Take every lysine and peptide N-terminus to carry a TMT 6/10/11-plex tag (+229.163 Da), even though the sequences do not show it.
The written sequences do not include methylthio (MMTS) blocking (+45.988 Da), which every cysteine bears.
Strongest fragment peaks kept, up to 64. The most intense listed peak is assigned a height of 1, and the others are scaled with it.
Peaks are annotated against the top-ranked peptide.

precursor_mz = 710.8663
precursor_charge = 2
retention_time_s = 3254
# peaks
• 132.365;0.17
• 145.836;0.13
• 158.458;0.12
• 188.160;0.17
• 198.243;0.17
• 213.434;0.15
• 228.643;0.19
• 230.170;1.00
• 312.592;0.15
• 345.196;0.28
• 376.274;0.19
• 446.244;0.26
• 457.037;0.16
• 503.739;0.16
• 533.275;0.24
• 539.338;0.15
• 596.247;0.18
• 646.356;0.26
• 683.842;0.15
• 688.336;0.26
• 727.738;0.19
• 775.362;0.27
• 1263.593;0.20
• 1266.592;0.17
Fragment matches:
- intact tag, 230.170
- b1, 345.196
- y1, 376.274
- b2, 446.244
- b3, 533.275
- y2, 539.338
- b4, 646.356
- y3, 688.336
- y4, 775.362
Proposed sequence: DTSISCYK (high, 99%)
Mods: only the fixed ones
Elemental formula: C55[13C]8H103N11[15N]2O19S2
Calculated mass: 1419.7144 Da
Error: +2.6 ppm
Backbone bonds with an ion: 7 of 7

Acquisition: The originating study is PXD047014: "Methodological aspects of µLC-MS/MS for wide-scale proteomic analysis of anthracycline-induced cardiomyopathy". Species of origin: Oryctolagus cuniculus. Sample details: strain: New Zealand White; material: left ventricular myocardium; tmt channels: daunorubicin-treated and saline control, 3 animals each. Cleavage enzyme: trypsin. The instrument was Q Exactive, and the fragmentation method was HCD.